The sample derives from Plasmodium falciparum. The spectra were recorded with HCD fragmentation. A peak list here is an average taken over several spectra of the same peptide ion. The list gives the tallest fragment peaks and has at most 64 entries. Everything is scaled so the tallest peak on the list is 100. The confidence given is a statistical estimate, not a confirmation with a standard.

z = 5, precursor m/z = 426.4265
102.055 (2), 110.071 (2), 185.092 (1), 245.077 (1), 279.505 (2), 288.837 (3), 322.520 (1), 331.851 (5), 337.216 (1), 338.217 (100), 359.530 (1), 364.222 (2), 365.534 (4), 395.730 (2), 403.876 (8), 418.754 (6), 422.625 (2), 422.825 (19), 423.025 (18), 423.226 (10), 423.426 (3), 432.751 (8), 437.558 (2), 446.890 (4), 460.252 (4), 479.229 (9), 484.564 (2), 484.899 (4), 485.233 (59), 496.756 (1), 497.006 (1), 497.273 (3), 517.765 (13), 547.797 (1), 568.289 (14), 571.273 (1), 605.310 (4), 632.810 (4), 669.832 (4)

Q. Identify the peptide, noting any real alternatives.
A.
#1 [iTRAQ4plex]-K[iTRAQ4plex]YFHETDEDVREK[iTRAQ4plex] (prob. 99%)

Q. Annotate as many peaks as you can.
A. 102.055 immonium E | 110.071 immonium H | 245.077 internal DE | 288.837 b(4)+++ | 331.851 b(5)+++ | 338.217 y(4)++ | 364.222 b(3)++ | 365.534 b(6)+++ | 395.730 y(5)++ | 403.876 b(7)+++ | 422.825 precursor-H2O^5 | 423.025 precursor-NH3^5 | 423.226 precursor-NH3^5 M+1 | 423.426 precursor-NH3^5 M+2 | 432.751 b(4)++ | 446.890 b(8)+++ | 460.252 y(6)++ | 485.233 b(9)+++ | 497.273 b(5)++ | 517.765 y(7)++ | 547.797 b(6)++ | 568.289 y(8)++ | 571.273 y(12)+++ | 605.310 b(7)++ | 632.810 y(9)++ | 669.832 b(8)++

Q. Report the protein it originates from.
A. Triosephosphate isomerase (TPI, Q7KQM0), residues 100 to 112.

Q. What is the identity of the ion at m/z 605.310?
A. mz=605.310; ion=b(7)++; description=the first 7 residues (KYFHETD), charge 2+

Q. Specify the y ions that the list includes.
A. y4, y5, y6, y7, y8, y9 and y12.

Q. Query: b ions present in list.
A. b3, b4, b5, b6, b7, b8 and b9.